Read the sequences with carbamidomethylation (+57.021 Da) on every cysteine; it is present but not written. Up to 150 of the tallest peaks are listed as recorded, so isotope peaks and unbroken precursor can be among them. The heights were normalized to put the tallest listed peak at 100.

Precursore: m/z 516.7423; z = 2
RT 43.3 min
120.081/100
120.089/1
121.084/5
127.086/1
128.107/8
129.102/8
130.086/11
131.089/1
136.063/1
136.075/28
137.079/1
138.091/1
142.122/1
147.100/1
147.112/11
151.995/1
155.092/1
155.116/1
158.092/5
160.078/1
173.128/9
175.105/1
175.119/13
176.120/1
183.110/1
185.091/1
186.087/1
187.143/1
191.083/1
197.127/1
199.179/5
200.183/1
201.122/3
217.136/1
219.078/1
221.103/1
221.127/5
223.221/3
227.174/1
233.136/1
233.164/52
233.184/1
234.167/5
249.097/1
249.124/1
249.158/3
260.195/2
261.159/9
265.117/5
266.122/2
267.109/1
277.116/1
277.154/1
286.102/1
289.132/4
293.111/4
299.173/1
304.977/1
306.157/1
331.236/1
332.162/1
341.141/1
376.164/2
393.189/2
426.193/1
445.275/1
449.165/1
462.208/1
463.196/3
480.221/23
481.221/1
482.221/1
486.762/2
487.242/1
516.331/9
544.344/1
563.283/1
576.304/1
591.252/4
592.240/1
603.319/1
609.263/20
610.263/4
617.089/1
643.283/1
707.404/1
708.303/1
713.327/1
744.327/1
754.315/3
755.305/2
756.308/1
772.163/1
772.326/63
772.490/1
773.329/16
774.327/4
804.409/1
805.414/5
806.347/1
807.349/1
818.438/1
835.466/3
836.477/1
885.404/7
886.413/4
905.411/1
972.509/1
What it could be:
* FLYESSMR | 0.99
Explained intensity: 74%
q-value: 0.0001
Peak identities: 120.08 imm(F) | 772.33 y6 | 233.16 a2 | 136.08 imm(Y) | 480.22 y4 | 609.26 y5 | 773.33 y6 13C | 175.12 y1 | 261.16 b2 | 885.40 y7 | 234.17 a2 13C | 158.09 y1-NH3 | 121.08 imm(F) 13C | 265.12 internal-YE-CO | 293.11 internal-YE | 591.25 y5-H2O | 289.13 y2-NH3 | 774.33 y6 13C2 | 886.41 y7 13C | 610.26 y5 13C | 463.20 y4-NH3 | 754.32 y6-H2O | 249.16 internal-LY-CO | 376.16 y3-NH3 | 755.31 y6-NH3 | 393.19 y3 | 481.22 y4 13C | 306.16 y2 | 219.08 internal-SM | 137.08 imm(Y) 13C | 191.08 internal-SM-CO | 176.12 y1 13C | 592.24 y5-NH3 | 482.22 y4 13C2 | 756.31 y6-NH3 13C | 462.21 y4-H2O | 277.15 internal-LY

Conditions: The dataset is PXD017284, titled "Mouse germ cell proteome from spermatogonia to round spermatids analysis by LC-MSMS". The sample was sourced from Mus musculus. Conditions of this sample: material: male germ cells; fraction: fraction 3. Digestion protease: trypsin. The peptide ions were fragmented by HCD; the mass spectrometer was Q Exactive HF.